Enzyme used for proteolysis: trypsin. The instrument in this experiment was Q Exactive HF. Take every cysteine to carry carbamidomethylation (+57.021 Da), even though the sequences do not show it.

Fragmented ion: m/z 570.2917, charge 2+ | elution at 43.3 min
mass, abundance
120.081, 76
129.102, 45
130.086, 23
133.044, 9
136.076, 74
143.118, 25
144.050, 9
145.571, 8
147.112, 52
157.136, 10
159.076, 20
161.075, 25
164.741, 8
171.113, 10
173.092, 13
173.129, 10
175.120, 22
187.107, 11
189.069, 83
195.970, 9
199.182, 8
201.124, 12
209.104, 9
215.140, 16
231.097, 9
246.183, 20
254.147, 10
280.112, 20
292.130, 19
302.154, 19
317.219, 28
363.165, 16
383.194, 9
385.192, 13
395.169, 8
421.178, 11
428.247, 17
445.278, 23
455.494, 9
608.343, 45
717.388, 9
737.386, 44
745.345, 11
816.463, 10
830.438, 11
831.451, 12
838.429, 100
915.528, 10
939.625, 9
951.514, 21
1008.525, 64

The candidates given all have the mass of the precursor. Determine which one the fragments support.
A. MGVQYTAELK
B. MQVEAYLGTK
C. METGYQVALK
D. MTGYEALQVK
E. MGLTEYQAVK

E fits best.

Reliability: almost certain
Explained peaks:
y7 838.429
b2 189.069
Y immonium 136.076
y9 1008.525
y1 147.112
y1-H2O 129.102
y5 608.343
y6 737.386
y3 317.219
a2 161.075
internal-GL-CO 143.118
y1-NH3 130.086
y4 445.278
y8 951.514
y2 246.183
b3 302.154
internal-YQ 292.130
y4-NH3 428.247
internal-YQA 363.165
internal-LT 215.140
b4-H2O 385.192
internal-GL 171.113
internal-TE 231.097